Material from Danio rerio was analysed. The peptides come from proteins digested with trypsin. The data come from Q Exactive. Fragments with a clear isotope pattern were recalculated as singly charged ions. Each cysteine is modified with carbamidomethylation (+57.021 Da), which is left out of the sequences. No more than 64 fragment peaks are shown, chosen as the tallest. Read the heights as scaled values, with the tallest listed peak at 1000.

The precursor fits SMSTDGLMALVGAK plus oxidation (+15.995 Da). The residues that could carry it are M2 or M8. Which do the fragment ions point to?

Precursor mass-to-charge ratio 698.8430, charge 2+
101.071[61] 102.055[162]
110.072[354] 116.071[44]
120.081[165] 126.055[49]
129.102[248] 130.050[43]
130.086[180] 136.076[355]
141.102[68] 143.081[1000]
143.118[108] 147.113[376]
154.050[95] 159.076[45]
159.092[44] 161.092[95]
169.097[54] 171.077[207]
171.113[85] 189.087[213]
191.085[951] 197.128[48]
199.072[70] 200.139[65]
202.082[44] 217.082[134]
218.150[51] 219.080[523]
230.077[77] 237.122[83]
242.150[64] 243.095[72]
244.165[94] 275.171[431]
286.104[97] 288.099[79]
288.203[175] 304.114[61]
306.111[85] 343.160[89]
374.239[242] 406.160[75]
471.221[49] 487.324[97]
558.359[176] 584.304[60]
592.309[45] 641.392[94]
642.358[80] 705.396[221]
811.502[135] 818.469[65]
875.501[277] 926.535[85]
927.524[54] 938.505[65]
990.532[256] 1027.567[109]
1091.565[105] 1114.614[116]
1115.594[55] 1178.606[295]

Ion evidence (b2 at 219.080, y9 at 875.501 and y12 at 1178.606) fits M8, not M2. So it is M8: SMSTDGLM(+15.99)ALVGAK.

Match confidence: 99%
Assignments: y1-H2O at 129.102, y1-NH3 at 130.086, internal-GL-CO at 143.118, y1 at 147.113, internal-ST-CO at 161.092, internal-ST-H2O at 171.077, internal-GL at 171.113, internal-ST at 189.087, a2 at 191.085, internal-TD-H2O at 199.072, y2-H2O at 200.139, internal-TD at 217.082, y2 at 218.150, b2 at 219.080, y3 at 275.171, internal-STD-H2O at 286.104, b3-H2O at 288.099, internal-STD at 304.114, b3 at 306.111, y4 at 374.239, y5 at 487.324, y6 at 558.359, y7 at 705.396, y9-CH4SO at 811.502, y9 at 875.501, y10-CH4SO at 926.535, y10 at 990.532, y11 at 1091.565, y12-CH4SO at 1114.614, y12 at 1178.606